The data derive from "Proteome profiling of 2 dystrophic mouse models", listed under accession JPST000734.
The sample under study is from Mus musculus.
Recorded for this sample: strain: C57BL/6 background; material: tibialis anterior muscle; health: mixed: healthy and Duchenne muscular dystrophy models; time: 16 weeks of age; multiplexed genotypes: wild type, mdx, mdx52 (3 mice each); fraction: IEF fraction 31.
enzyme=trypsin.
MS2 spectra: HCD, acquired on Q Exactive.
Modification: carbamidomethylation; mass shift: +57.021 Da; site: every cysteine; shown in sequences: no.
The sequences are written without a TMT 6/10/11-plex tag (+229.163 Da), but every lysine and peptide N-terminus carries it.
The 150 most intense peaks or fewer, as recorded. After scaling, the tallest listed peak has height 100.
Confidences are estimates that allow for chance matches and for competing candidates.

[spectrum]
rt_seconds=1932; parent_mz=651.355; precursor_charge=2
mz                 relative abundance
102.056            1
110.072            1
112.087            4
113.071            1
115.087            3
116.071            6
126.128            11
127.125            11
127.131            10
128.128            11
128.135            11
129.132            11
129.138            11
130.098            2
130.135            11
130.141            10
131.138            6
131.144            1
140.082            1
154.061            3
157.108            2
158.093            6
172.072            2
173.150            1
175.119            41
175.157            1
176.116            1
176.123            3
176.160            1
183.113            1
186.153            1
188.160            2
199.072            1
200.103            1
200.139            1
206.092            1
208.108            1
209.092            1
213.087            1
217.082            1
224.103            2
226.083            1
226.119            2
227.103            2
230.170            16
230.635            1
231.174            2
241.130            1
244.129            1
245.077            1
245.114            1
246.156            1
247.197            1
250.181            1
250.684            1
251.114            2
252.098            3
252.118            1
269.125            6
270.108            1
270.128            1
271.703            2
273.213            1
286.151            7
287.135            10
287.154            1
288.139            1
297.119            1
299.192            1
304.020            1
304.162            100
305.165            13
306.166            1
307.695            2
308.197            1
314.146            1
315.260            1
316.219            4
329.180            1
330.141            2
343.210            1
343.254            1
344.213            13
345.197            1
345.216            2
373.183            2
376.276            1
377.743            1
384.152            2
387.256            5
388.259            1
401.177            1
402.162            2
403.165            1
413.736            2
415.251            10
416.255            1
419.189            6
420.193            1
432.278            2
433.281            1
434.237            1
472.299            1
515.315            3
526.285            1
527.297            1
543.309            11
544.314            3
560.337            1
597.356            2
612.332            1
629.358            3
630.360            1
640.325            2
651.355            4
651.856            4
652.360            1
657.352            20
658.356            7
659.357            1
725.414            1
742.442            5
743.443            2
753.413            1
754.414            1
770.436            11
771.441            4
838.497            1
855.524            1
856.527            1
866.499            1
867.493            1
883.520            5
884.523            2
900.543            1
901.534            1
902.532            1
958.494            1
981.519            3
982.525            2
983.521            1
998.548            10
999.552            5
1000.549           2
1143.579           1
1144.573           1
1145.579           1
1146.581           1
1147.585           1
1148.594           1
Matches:
* NAQNLLN[Deamidated]ER	99%
Molecular formula: C51[13C]4H93N16[15N]O19; Explained intensity: 84%; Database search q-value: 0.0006; Protein match: Nebulin (Neb, A0A571BF58); Order taken from the database: none
Annotated peaks:
- 175.119: y1+
- 304.162: y2+
- 419.189: y3+
- 958.494: y8+
- 344.213: b1+
- 415.251: b2+
- 543.309: b3+
- 657.352: b4+
- 770.436: b5+
- 883.520: b6+
- 998.548: b7+
- 157.108: y1-H2O+
- 158.093: y1-NH3+
- 286.151: y2-H2O+
- 287.135: y2-NH3+
- 401.177: y3-H2O+
- 402.162: y3-NH3+
- 526.285: b3-NH3+
- 640.325: b4-NH3+
- 753.413: b5-NH3+
- 866.499: b6-NH3+
- 981.519: b7-NH3+
- 316.219: a1+
- 387.256: a2+
- 515.315: a3+
- 629.358: a4+
- 742.442: a5+
- 855.524: a6+
- 651.355: precursor++
- 200.103: internal-AQ
- 217.082: internal-N[Deamidated]E-CO
- 245.077: internal-N[Deamidated]E
- 314.146: internal-AQN
- 102.056: immonium E
- 112.087: immonium R-NH3
- 230.170: intact tag
- 126.128: reporter ion
- 127.125: reporter ion
- 127.131: reporter ion
- 128.128: reporter ion
- 128.135: reporter ion
- 129.132: reporter ion
- 129.138: reporter ion
- 130.135: reporter ion
- 130.141: reporter ion
- 131.138: reporter ion
- 131.144: reporter ion
- 176.123: y1+ M+1
- 231.174: intact tag M+1
- 287.154: y2-H2O+ M+1
- 288.139: y2-NH3+ M+1
- 305.165: y2+ M+1
- 306.166: y2+ M+2
- 345.216: b1+ M+1
- 388.259: a2+ M+1
- 403.165: y3-NH3+ M+1
- 416.255: b2+ M+1
- 420.193: y3+ M+1
- 544.314: b3+ M+1
- 630.360: a4+ M+1
- 651.856: precursor++ M+1
- 652.360: precursor++ M+2
- 658.356: b4+ M+1
- 659.357: b4+ M+2
- 743.443: a5+ M+1
- 754.414: b5-NH3+ M+1
- 771.441: b5+ M+1
- 856.527: a6+ M+1
- 884.523: b6+ M+1
- 982.525: b7-NH3+ M+1
- 983.521: b7-NH3+ M+2
- 999.552: b7+ M+1
- 1000.549: b7+ M+2